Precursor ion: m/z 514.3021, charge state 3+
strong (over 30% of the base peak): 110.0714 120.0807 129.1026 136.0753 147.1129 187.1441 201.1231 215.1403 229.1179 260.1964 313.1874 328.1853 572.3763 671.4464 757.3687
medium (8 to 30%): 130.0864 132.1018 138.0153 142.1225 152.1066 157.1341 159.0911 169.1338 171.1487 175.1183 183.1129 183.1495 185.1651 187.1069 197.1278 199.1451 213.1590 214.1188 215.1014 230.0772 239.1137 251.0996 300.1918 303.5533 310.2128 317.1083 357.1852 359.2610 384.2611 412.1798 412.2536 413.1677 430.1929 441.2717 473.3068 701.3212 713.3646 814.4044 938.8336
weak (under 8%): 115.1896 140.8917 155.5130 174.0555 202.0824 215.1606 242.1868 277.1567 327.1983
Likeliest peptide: LDVLSNDLVVNVLK 0.99
Chemical formula: C69H121N17O22
Precursor error: -1.8 ppm
Cleavages seen: 10 of 13
Measured neutral mass: 1539.884 Da
Residues whose order the peaks leave open: L1-D2, S5-D7
Matched peaks: 129.1026 -> y1-H2O+, 130.0864 -> y1-NH3+, 147.1129 -> y1+, 171.1487 -> internal VV-CO, 185.1651 -> internal VL-CO, 187.1069 -> internal DV-CO, 199.1451 -> internal VV, 201.1231 -> a2+, 202.0824 -> internal SN, 213.1590 -> internal VL, 214.1188 -> internal VN, 215.1014 -> internal DV, 229.1179 -> b2+, 230.0772 -> internal ND, 242.1868 -> y2-H2O+, 260.1964 -> y2+, 300.1918 -> a3+, 313.1874 -> internal VVN, 317.1083 -> internal SND, 328.1853 -> b3+, 359.2610 -> y3+, 384.2611 -> y7-NH3++, 412.2536 -> internal VVNV, 430.1929 -> internal LSND, 441.2717 -> b4+, 473.3068 -> y4+, 572.3763 -> y5+, 671.4464 -> y6+, 757.3687 -> b7+

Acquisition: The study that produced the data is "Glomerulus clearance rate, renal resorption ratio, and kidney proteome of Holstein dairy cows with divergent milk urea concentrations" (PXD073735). The analysed material came from Bos taurus. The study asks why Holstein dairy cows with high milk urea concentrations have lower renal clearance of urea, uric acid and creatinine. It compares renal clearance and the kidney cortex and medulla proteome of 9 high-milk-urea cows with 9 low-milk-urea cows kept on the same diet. Sample conditions: strain: German Holstein; material: kidney cortex and medulla; medium: total mixed ration, 15% crude protein. The protease used was trypsin. Analysis was carried out on Q Exactive HF.